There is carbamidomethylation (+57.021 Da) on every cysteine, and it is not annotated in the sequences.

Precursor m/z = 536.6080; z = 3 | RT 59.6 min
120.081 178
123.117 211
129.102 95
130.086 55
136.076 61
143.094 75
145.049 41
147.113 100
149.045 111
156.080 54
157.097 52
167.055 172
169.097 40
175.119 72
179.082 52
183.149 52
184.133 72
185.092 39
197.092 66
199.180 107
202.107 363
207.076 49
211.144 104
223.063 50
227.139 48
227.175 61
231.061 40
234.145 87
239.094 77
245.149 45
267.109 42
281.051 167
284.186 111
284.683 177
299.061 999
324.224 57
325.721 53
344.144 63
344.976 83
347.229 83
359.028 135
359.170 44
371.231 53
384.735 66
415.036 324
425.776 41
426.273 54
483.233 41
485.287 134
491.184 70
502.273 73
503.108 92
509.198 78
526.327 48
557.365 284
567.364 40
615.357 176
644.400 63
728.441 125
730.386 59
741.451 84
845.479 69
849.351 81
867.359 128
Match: (+42.01)-EAEHPFNPSPLLSK
Conf.: fair
Assignments:
y1	147.113
y2	234.145
y3	347.229
y5	557.365
y6	644.400
y7	741.451
y7 2+	371.231
b4	509.198
b7	867.359
y1-H2O	129.102
y1-NH3	130.086
b4-H2O	491.184
b7-H2O	849.351
a3	344.144
internal PFN	359.170
immonium F	120.081

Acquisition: Organism: Mus musculus. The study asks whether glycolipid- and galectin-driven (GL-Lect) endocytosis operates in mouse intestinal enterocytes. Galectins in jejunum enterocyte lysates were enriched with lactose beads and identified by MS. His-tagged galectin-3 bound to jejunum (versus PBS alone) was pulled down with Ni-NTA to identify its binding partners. Protein cleavage by trypsin. Ions fragmented via HCD.